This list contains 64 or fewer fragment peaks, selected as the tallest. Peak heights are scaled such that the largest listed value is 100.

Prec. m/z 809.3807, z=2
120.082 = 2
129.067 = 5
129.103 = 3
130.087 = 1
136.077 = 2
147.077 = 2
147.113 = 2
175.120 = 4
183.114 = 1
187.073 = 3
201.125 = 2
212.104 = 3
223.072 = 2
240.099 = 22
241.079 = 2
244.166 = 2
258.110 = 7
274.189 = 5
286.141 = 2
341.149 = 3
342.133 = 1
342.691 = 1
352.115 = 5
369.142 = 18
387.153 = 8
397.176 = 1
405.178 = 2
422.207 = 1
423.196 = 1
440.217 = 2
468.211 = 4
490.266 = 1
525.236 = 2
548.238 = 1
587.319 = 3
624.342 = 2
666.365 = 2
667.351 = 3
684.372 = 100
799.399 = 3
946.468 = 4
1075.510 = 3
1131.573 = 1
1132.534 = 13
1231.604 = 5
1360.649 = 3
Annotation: [(175.120, "y1 +R"), (274.189, "y2 +V"), (490.266, "y4 +SE"), (587.319, "y5 +P"), (684.372, "y6 +P"), (799.399, "y7 +D"), (946.468, "y8 +F"), (1075.510, "y9 +E"), (1132.534, "y10 +G"), (1231.604, "y11 +V"), (1360.649, "y12 +E"), (258.110, "b2 +EQ"), (387.153, "b3 +E"), (666.365, "y6-H2O"), (667.351, "y6-NH3"), (240.099, "b2-H2O"), (369.142, "b3-H2O"), (468.211, "b4-H2O"), (525.236, "b5-H2O"), (187.073, "GE internal"), (286.141, "EVG internal"), (397.176, "DPPS internal"), (120.082, "F immonium")]
Match: EQEVGEFDPPSEVR [0.99]
PTMs: none
Theoretical neutral mass: 1616.7318 Da
Intensity explained: 82%
Backbone bonds with an ion: 11 of 13
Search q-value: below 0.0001
Precursor neutral mass: 1616.747 Da
Residues whose order the peaks leave open: E1-Q2, S11-E12

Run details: Material from Arabidopsis thaliana was analysed. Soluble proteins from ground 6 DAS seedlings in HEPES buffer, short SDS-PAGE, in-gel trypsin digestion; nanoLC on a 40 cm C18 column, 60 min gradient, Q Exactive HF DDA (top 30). Conditions of this sample: strain: Col-0; genotype: wild type; material: seedlings (cotyledons); treatment: lincomycin; time: 6 days after sowing; extract: soluble protein fraction. Proteins were digested with trypsin.